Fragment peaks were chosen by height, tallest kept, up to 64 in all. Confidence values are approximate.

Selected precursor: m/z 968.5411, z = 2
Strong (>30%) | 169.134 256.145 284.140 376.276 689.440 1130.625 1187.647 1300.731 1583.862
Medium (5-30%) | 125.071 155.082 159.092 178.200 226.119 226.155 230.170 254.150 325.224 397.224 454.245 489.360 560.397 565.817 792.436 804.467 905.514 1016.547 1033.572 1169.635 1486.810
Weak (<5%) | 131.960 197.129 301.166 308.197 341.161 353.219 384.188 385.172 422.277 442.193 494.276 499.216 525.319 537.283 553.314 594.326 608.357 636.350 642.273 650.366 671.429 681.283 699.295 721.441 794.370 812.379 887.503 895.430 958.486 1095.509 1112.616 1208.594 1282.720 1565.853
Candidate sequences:
#1 VGPVPWLGPQTDEAIK[+229.1629]: 0.99
Molecular formula: C87[13C]4H143N20[15N]O25 | Calculated monoisotopic mass: 1935.0669 Da | Intensity explained: 91% | Backbone bonds with an ion: 13 of 15 | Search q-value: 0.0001 | Protein match: Ferrochelatase, mitochondrial (Fech, P22315) | Protein positions: 304-319 | Species: Mus musculus | Residues the ladder does not order: V1-P3
Explained peaks:
| m/z | ion |
|---|---|
| 155.082 | int(GP) |
| 159.092 | W immonium |
| 169.134 | int(PV-CO) |
| 197.129 | int(PV) |
| 226.119 | int(PQ) |
| 226.155 | a3 |
| 230.170 | whole tag |
| 254.150 | b3 |
| 256.145 | int(PW-CO) |
| 284.140 | int(PW) |
| 325.224 | a4 |
| 353.219 | b4 |
| 376.276 | y1 |
| 384.188 | int(GPQT) |
| 397.224 | int(PWL) |
| 442.193 | int(PQTD) |
| 454.245 | int(PWLG) |
| 489.360 | y2 |
| 560.397 | y3 |
| 565.817 | y8 2+ |
| 594.326 | y9 2+ |
| 608.357 | a6 |
| 636.350 | b6 |
| 642.273 | int(PQTDEA) |
| 650.366 | int(PVPWLG) |
| 671.429 | y4-H2O |
| 689.440 | y4 |
| 792.436 | y12 2+ |
| 804.467 | y5 |
| 887.503 | y6-H2O |
| 905.514 | y6 |
| 1016.547 | y7-NH3 |
| 1033.572 | y7 |
| 1112.616 | y8-H2O |
| 1130.625 | y8 |
| 1169.635 | y9-H2O |
| 1187.647 | y9 |
| 1282.720 | y10-H2O |
| 1300.731 | y10 |
| 1486.810 | y11 |
| 1565.853 | y12-H2O |
| 1583.862 | y12 |

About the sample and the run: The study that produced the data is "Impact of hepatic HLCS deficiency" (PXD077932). Sampled organism(s): Mus musculus. The sample: run type: fraction series; material: liver; genotype: Hlcs floxed; time: 24 h fasted; tmt mix: eGFP-injected control and iCre-injected Hlcs liver knockout; fraction: 1. Protease: trypsin. MS/MS on Orbitrap Fusion Lumos, fragmentation by HCD.